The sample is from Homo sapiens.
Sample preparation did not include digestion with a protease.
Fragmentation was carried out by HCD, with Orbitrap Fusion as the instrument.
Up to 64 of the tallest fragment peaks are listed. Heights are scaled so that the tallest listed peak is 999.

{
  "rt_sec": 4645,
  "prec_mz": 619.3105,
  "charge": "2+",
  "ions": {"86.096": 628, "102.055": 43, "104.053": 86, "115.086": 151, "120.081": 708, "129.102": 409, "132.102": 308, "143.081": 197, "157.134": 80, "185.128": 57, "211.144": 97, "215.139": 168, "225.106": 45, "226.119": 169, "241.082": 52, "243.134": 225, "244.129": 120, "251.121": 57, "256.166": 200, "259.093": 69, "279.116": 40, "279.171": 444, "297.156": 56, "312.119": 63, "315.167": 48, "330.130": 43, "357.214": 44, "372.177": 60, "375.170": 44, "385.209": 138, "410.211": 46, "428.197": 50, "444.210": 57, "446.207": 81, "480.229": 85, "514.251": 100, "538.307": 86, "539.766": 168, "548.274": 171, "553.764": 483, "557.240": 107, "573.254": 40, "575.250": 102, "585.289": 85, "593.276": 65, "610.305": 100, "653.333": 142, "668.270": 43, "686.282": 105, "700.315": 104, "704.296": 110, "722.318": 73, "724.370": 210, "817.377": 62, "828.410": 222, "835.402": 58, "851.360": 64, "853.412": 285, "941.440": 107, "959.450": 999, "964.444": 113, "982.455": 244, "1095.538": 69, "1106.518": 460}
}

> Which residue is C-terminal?
Leucine or isoleucine, symbol L/I.

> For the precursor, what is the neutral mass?
With 1.00728 as the proton mass, (m/z − 1.00728) × 2 = 1236.606 Da.

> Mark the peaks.
mz,ion
132.10,y1
279.17,y2
410.21,y3
538.31,y4
653.33,y5
724.37,y6
853.41,y7
982.46,y8
1095.54,y9
548.27,y9++
143.08,b2
256.17,b3
385.21,b4
514.25,b5
585.29,b6
700.32,b7
828.41,b8
959.45,b9
480.23,b9++
1106.52,b10
553.76,b10++
835.40,y7-H2O
964.44,y8-H2O
941.44,b9-H2O
115.09,a2
357.21,a4
610.31,parent-H2O++
157.13,AL-CO internal
185.13,AL internal
215.14,LE-CO internal
241.08,EE-H2O internal
243.13,LE internal
244.13,DK internal
251.12,MF-CO internal
259.09,EE internal
279.12,MF internal
312.12,EEA-H2O internal
315.17,ADK internal
330.13,EEA internal
372.18,LEE internal
375.17,DKM internal
444.21,EADK internal
446.21,ADKM internal
86.10,Imm-L/I
102.06,Imm-E
104.05,Imm-M
120.08,Imm-F

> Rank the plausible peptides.
AALEEADKMFL
Confidence: confident, 99%

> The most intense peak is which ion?
It is b9 at m/z 959.450: the first 9 residues (AALEEADKM), charge 1+.